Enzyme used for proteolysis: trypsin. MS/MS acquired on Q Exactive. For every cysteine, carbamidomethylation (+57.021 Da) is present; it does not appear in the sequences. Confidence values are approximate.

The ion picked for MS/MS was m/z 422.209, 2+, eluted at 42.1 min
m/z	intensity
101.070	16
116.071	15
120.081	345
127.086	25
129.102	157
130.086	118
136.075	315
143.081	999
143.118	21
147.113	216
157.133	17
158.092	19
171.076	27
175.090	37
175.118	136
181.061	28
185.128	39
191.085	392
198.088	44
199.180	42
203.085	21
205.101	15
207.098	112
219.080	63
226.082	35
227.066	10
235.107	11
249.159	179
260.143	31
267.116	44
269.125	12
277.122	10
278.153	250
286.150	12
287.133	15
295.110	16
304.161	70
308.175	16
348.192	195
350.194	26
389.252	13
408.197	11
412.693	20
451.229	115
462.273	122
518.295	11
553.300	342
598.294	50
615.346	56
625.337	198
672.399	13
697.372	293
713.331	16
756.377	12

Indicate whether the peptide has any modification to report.
No, there is none to report.

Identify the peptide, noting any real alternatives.
SMYLAMK (near certain)

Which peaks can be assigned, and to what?
  147.113 y1
  278.153 y2
  462.273 y4
  625.337 y5
  756.377 y6
  219.080 b2
  129.102 y1-H2O
  130.086 y1-NH3
  260.143 y2-H2O
  191.085 a2
  348.192 internal YLA
  408.197 internal MYL
  136.075 immonium Y

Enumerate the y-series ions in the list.
y1, y2, y4, y5 and y6.

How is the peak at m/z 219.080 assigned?
mz=219.080; ion=b2; description=the first 2 residues (SM), charge 1+

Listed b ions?
b2.

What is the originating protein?
ABC transporter substrate-binding protein PnrA-like domain-containing protein (HMPREF9195_01189, A0AA87NRV4, Treponema medium), residues 277 to 283.